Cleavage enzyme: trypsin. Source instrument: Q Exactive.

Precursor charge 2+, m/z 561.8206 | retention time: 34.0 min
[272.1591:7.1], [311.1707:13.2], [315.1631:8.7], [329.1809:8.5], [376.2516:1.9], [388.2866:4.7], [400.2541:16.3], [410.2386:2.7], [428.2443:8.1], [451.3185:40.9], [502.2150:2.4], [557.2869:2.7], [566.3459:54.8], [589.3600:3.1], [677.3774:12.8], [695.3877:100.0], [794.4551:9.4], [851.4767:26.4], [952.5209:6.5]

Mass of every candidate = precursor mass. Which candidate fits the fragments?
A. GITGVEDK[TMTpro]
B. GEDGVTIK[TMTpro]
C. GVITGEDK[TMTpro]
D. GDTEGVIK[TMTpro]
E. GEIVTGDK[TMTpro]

A: GITGVEDK[TMTpro]. Matched b and y ions: 10 for A, 1 for B, 5 for C, 1 for D and 3 for E.

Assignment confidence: confident, 99%
Peaks accounted for: 272.1591 = b3 | 311.1707 = b4-H2O | 329.1809 = b4 | 400.2541 = a5 | 410.2386 = b5-H2O | 428.2443 = b5 | 451.3185 = y1 | 557.2869 = b6 | 566.3459 = y2 | 677.3774 = y3-H2O | 695.3877 = y3 | 794.4551 = y4 | 851.4767 = y5 | 952.5209 = y6